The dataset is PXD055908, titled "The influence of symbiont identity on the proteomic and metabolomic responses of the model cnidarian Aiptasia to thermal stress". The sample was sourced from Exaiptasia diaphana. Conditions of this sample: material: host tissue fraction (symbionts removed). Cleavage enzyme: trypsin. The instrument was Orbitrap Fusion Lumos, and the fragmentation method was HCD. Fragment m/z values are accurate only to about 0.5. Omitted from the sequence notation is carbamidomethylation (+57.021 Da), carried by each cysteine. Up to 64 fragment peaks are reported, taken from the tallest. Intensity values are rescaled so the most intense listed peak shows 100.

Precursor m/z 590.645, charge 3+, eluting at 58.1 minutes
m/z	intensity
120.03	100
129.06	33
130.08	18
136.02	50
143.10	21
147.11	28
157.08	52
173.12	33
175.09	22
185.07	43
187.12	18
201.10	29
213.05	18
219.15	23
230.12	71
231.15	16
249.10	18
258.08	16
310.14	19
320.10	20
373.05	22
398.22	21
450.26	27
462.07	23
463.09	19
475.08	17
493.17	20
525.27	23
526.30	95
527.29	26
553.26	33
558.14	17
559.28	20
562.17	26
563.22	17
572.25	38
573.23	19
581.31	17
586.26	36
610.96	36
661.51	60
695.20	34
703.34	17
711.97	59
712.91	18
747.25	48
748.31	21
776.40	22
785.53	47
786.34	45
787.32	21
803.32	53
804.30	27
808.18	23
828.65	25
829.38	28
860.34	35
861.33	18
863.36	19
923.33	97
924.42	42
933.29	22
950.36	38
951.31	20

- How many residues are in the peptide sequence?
  Its length is 16 residues.

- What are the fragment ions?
    120.03 immonium F
  157.08 y1-H2O
  173.12 a2
  175.09 y1
  201.10 b2
  320.10 a3
  450.26 y3
  475.08 y13+++
  525.27 y9++
  553.26 y10++ or y15+++
  610.96 y11++
  661.51 y12++
  711.97 y13++
  776.40 y6
  785.53 y14++
  829.38 y15++
  863.36 y7

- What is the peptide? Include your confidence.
  LSFTTDGGQSNLVFKR
P(correct): 99%
Other candidates: n/a

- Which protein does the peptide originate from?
  DOMON domain-containing protein (A0A913WWY9), residues 105 to 120.